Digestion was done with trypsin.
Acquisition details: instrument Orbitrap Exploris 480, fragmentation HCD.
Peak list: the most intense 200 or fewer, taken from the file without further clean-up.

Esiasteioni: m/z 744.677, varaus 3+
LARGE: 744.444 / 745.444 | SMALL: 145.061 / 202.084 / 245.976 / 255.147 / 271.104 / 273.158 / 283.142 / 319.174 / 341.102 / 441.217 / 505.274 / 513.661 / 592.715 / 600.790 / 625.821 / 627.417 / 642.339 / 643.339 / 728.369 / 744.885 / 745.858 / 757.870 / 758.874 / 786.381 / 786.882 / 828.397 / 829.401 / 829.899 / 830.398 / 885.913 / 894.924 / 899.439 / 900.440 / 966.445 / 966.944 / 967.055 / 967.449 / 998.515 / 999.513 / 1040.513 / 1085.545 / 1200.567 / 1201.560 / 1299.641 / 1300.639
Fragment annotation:
mz,ion
319.174,y3 +SGR
505.274,y5 +SV
642.339,y6 +H
828.397,y8 +GE
899.439,y9 +A
998.515,y10 +V
1085.545,y11 +S
1200.567,y12 +D
600.790,y12²⁺
1299.641,y13 +V
757.870,y16²⁺ +GSA
786.381,y17²⁺ +G
829.899,y18²⁺ +S
966.445,y21²⁺ +GSE
202.084,b3 +GGS
441.217,y9-H2O²⁺
885.913,y19-NH3²⁺
283.142,b4-H2O
145.061,internal-GS
786.882,y17²⁺+i
829.401,y8+i
830.398,y18²⁺+i
900.440,y9+i
966.944,y21²⁺+i
967.449,y21²⁺+2i
999.513,y10+i
1300.639,y13+i
Proposed peptide: GGSVGSESGGSAVDSVAGEHSVSGR [confident, 99%]
Modified residues: none | Elemental formula: C87H142N30O39 | Monoisotopic mass: 2231.0050 Da | Explained intensity: 47% | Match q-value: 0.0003 | Neutral mass: 2231.009 Da | Termini: one end was not made by the enzyme | Order taken from the database: G1-S3, G5-E7, G10-A12, G18-E19, S21-V22, S23-R25